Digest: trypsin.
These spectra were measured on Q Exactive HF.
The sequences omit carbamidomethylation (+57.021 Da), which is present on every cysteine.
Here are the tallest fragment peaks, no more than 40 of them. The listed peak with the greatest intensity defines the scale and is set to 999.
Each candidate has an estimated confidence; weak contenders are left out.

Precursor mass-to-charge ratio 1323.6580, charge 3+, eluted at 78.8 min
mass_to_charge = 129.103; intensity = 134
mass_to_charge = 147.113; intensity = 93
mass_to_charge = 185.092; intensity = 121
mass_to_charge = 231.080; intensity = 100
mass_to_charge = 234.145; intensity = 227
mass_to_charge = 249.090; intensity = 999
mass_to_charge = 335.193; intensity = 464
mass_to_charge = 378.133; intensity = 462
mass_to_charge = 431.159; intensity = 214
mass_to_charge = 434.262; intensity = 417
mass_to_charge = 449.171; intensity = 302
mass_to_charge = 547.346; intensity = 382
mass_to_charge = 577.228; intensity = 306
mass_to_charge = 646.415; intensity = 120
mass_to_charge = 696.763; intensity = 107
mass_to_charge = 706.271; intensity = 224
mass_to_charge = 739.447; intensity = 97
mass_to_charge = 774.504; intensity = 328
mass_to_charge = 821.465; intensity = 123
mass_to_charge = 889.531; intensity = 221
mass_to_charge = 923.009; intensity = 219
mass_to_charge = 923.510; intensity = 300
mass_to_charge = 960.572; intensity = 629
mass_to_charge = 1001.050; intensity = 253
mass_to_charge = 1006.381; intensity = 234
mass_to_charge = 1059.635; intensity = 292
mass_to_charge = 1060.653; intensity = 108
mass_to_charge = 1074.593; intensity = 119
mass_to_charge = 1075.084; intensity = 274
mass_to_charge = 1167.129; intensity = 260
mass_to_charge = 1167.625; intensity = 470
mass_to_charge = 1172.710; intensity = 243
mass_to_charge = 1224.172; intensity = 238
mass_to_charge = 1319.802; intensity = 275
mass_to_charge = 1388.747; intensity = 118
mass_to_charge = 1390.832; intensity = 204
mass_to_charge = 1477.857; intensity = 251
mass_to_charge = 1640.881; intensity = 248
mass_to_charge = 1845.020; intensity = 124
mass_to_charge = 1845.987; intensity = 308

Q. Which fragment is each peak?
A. 147.113 (y1 +K) | 234.145 (y2 +S) | 335.193 (y3 +T) | 434.262 (y4 +V) | 547.346 (y5 +I) | 646.415 (y6 +V) | 774.504 (y7 +K) | 889.531 (y8 +D) | 960.572 (y9 +A) | 1059.635 (y10 +V) | 1319.802 (y12 +FL) | 1390.832 (y13 +A) | 1477.857 (y14 +S) | 1845.020 (y17 +GFY) | 923.009 (y17^2) | 1001.050 (y19^2 +GV) | 1074.593 (y20^2 +F) | 1167.129 (y22^2 +GQ) | 249.090 (b2 +M(ox)T) | 378.133 (b3 +E) | 449.171 (b4 +A) | 577.228 (b5 +Q) | 706.271 (b6 +E) | 1006.381 (b9 +DGQ) | 129.103 (y1-H2O) | 185.092 (b2-CH4SO) | 231.080 (b2-H2O) | 431.159 (b4-H2O) | 923.510 (y17^2 iso1) | 1167.625 (y22^2 iso1)

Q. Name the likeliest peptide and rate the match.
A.
* M(ox)TEAQEDGQSTSELIGQFGVGFYSAFLVADKVIVTSK: confident, 99%

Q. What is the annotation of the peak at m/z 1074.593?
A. m/z 1074.593, ion y20^2, the last 20 residues (FGVGFYSAFLVADKVIVTSK), charge 2+.